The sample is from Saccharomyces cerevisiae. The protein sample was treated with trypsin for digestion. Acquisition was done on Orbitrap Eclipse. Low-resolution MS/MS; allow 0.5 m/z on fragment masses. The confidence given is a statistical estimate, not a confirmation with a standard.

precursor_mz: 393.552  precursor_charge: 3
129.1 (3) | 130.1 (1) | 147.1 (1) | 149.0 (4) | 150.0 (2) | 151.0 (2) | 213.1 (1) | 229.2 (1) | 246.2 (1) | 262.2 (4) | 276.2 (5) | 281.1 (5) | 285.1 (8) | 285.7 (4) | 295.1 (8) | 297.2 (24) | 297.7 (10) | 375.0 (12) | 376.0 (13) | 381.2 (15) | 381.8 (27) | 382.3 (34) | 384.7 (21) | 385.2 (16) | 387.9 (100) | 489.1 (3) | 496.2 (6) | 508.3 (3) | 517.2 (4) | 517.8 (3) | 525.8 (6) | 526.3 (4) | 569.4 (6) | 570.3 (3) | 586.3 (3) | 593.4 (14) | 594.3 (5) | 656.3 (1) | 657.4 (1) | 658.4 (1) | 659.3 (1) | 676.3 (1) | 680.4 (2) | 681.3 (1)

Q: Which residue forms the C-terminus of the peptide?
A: The residue is lysine (K).

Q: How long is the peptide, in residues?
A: Residue count: 10.

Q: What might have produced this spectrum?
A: {"KKLESPDYAK": "firm, 99%"}

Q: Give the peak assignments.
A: y3 +YAK 381.2, y4 +D 496.2, y5 +P 593.4, y5²⁺ 297.2, y6 +S 680.4, y9²⁺ +KLE 525.8, b5 586.3, b5-NH3 569.4, p-H2O³⁺ 387.9, b5-NH3 isotope 570.3, y5 isotope 594.3, y6 isotope 681.3

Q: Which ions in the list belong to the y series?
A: y3, y4, y5, y6 and y9.

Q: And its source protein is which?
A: Putative ATP-dependent RNA helicase YLR419W (YLR419W, Q06698), residues 1402 to 1411.

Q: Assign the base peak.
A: The ion at m/z 387.9 is p-H2O³⁺, corresponding to the whole peptide after loss of water.

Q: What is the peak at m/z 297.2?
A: The peak at m/z 297.2 is the ion y5²⁺, which here means the last 5 residues (PDYAK), charge 2+.